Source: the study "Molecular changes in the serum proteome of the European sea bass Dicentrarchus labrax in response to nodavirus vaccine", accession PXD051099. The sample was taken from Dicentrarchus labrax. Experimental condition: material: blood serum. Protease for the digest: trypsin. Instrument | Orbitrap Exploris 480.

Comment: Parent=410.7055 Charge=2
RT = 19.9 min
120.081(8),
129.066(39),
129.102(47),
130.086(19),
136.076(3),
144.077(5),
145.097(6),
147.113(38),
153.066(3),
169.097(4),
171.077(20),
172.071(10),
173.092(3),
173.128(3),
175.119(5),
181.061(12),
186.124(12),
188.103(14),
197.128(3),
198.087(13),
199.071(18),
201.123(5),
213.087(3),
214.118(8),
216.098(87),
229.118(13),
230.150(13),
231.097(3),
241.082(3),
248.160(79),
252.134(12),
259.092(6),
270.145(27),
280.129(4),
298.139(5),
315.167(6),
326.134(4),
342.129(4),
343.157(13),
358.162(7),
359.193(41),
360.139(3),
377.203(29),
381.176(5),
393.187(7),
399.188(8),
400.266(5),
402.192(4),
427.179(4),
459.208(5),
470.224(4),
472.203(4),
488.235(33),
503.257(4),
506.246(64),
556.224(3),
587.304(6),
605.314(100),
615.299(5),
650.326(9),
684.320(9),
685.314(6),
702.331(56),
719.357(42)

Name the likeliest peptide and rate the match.
KGEEETK
P(correct): 0.99

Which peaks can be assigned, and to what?
129.102 = y1-H2O; 130.086 = y1-NH3; 147.113 = y1; 169.097 = b2-NH3; 186.124 = b2; 230.150 = y2-H2O; 248.160 = y2; 298.139 = b3-NH3; 315.167 = b3; 342.129 = internal EET-H2O; 359.193 = y3-H2O; 360.139 = internal EET; 377.203 = y3; 402.192 = prec-NH3 2+; 427.179 = b4-NH3; 488.235 = y4-H2O; 506.246 = y4; 556.224 = b5-NH3